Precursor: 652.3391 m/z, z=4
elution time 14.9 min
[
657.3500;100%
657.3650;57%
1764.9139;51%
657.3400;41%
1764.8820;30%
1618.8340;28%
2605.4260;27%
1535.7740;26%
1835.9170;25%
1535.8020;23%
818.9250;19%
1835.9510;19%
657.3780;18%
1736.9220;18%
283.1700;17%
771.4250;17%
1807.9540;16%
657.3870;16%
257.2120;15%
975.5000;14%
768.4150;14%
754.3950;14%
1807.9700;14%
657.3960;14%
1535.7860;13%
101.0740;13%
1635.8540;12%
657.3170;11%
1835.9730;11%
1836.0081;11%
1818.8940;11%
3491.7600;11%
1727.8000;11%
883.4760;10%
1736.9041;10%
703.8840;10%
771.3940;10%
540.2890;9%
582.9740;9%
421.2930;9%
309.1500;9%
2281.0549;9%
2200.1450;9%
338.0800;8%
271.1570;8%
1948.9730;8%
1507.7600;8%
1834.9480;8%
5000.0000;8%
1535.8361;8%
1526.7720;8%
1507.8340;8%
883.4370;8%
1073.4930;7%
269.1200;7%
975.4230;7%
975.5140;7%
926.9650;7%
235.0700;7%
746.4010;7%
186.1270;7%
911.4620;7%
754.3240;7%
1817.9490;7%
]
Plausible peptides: {"PLLSSQRRSYAFETQANPGKGEGL": "strong"}
PTMs: none; Theoretical neutral mass: 2605.3249 Da; Mass error: +0.9 ppm; Share of listed intensity explained: 22%; Cleavages seen: 6 of 23; Taxon: Homo sapiens; Stretches of unproven order: P1-F12, P18-L24
Peaks accounted for:
b(15)	1764.9139
b(14)-18	1618.8340
b(13)	1535.8020
b(14)(2+)	818.9250
b(16)	1835.9510
a(15)	1736.9220
a(16)	1807.9540
b(17)(2+)	975.5000
imm Q	101.0740
b(12)(2+)	703.8840
b(16)-18	1817.9490

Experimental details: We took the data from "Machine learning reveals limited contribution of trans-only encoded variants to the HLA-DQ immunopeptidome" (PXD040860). The sample was sourced from Homo sapiens. The sample: run type: fraction series; strain: IHW09093; material: HLA-homozygous B lymphoblastoid cells; medium: RPMI with 15% fetal bovine serum and sodium pyruvate; extract: HLA-DQ-bound peptides (SPVL3 antibody affinity eluate); fraction: RP-HPLC fraction 21. No protease was added before measurement. For these measurements the instrument was TripleTOF 5600.